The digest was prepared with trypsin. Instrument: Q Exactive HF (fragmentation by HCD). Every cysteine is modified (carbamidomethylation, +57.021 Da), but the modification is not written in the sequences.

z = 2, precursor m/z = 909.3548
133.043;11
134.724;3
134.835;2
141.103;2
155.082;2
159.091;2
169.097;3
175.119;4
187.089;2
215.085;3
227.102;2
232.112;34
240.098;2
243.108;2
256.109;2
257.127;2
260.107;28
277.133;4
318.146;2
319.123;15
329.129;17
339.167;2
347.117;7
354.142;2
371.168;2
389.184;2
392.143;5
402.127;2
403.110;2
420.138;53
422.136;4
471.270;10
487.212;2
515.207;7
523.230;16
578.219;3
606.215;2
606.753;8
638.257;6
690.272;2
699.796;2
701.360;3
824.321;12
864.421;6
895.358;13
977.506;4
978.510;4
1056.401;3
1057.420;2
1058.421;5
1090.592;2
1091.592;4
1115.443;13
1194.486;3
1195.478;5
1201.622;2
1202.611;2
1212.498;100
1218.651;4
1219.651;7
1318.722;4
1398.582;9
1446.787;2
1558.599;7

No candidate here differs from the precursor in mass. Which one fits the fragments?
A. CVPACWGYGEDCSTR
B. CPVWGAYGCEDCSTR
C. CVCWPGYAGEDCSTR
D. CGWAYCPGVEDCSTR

C (CVCWPGYAGEDCSTR). b and y ions matched: 6 for A, 3 for B, 15 for C and 3 for D.

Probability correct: 0.99
Assigned peaks: 175.119 (y1 +R) | 523.230 (y4 +CST) | 638.257 (y5 +D) | 824.321 (y7 +GE) | 895.358 (y8 +A) | 1058.421 (y9 +Y) | 1115.443 (y10 +G) | 1212.498 (y11 +P) | 606.753 (y11++) | 1398.582 (y12 +W) | 699.796 (y12++) | 1558.599 (y13 +C) | 260.107 (b2 +CV) | 420.138 (b3 +C) | 606.215 (b4 +W) | 1194.486 (y11-H2O) | 1195.478 (y11-NH3) | 402.127 (b3-H2O) | 133.043 (a1) | 232.112 (a2) | 392.143 (a3) | 578.219 (a4) | 155.082 (internal PG) | 318.146 (internal PGY) | 319.123 (internal CW-CO) | 347.117 (internal CW) | 389.184 (internal PGYA) | 159.091 (imm. W)
Looks chimeric with: GGQQQVQLLYTEPGAAR [z=2] - 243.108 (b3) | 371.168 (b4) | 471.270 (y5) | 701.360 (y7) | 864.421 (y8) | 977.506 (y9) | 1090.592 (y10) | 1218.651 (y11)